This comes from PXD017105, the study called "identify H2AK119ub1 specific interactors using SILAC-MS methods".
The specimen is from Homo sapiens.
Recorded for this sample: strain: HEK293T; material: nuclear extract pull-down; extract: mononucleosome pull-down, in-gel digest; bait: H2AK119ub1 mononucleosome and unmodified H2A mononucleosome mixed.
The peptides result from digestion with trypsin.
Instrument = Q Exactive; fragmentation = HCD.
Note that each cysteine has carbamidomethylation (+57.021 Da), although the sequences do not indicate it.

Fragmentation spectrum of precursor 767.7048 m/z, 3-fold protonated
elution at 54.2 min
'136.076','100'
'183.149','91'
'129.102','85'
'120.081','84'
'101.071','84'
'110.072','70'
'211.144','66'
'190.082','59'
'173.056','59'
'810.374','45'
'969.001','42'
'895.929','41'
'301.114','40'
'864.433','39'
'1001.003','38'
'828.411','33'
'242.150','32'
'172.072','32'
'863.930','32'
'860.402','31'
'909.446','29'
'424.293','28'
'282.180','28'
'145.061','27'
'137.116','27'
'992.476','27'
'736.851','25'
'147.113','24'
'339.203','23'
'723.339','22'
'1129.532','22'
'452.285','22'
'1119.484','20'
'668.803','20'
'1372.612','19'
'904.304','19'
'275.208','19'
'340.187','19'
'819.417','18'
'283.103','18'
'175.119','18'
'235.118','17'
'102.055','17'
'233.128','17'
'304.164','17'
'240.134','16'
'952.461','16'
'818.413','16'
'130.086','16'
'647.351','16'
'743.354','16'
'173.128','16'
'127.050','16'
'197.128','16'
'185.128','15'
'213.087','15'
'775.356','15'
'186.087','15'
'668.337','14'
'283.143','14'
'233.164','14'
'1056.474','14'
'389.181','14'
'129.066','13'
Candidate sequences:
1. DGQPLAGLIQDHM(ox)VSGASMTTR [0.99]
Formula: C94H157N29O34S2
Precursor mass error: +1.6 ppm
Explained intensity: 46%
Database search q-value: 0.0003
Source protein: DNA-directed RNA polymerase I subunit RPA1 (POLR1A, O95602)
Protein positions: 623-644
Species: Homo sapiens
Precursor neutral mass: 2300.093 Da
Peaks accounted for: imm Q at 101.071, imm H at 110.072, b2 at 173.056, y8 at 810.374, y19-CH4SO++ at 969.001, y17++ at 895.929, b3 at 301.114, y17-CH4SO++ isotope at 864.433, y19++ at 1001.003, y16-CH4SO++ at 828.411, int(LAG) at 242.150, y17-CH4SO++ at 863.930, y16++ at 860.402, y9 at 909.446, int(PLA) at 282.180, a2 at 145.061, y19-NH3++ at 992.476, int(QPL) at 339.203, y7 at 723.339, y11-CH4SO at 1129.532, int(PLAGL) at 452.285, b3-H2O at 283.103, y1 at 175.119, y18++ at 952.461, y14-CH4SO++ at 743.354, y14++ at 775.356, y10 at 1056.474